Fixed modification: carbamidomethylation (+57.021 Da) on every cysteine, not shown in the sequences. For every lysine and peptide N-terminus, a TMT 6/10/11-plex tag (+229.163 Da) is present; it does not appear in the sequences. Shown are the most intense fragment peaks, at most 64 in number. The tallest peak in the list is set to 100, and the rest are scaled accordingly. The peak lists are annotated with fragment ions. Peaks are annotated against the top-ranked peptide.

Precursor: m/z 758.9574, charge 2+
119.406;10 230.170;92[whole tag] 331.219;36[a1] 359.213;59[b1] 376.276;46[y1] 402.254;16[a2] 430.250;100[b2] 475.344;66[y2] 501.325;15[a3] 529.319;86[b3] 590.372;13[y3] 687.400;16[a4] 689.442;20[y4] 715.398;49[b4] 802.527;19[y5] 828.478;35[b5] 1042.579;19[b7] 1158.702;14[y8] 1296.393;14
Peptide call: EAVWIVDVK
Estimated confidence: 0.99
Mods: only the fixed ones | Formula: C66[13C]8H119N13[15N]2O18 | Bond coverage: 8 of 8 | Taxon: Danio rerio | Measured neutral mass: 1515.900 Da

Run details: In terms of species, the sample is from Danio rerio. Sample conditions: material: testis; time: 21 days exposure. Proteins were subjected to digestion with trypsin. MS/MS acquired on Q Exactive.